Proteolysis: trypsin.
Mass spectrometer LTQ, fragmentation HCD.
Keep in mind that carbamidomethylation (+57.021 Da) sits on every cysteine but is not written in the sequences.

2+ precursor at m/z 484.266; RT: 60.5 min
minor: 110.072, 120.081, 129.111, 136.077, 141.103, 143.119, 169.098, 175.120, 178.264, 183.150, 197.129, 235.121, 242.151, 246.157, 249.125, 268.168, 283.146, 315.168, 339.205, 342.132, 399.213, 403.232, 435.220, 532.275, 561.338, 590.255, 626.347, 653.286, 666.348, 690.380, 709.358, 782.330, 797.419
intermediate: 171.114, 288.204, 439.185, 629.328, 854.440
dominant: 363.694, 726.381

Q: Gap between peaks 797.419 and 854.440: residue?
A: A gap of 57.021 fits glycine (G), residue mass 57.021.

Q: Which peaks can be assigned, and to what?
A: 175.12 = y1, 288.20 = y2, 403.23 = y3, 532.28 = y4, 629.33 = y5, 315.17 = y5++, 726.38 = y6, 363.69 = y6++, 797.42 = y7, 399.21 = y7++, 854.44 = y8, 171.11 = b2, 242.15 = b3, 339.21 = b4, 709.36 = y6-NH3, 143.12 = a2, 141.10 = internal AP-CO, 169.10 = internal AP, 342.13 = internal PED, 439.19 = internal PPED

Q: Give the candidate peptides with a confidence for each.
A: IGAPPEDIR [0.99]

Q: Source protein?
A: GguC protein (gguC, Q2K5F8), residues 249 to 257.

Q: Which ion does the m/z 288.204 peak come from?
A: The signal at m/z 288.204 is annotated y2: the last 2 residues (IR), charge 1+.

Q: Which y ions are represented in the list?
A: y1, y2, y3, y4, y5, y6, y7 and y8.

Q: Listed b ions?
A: b2, b3 and b4.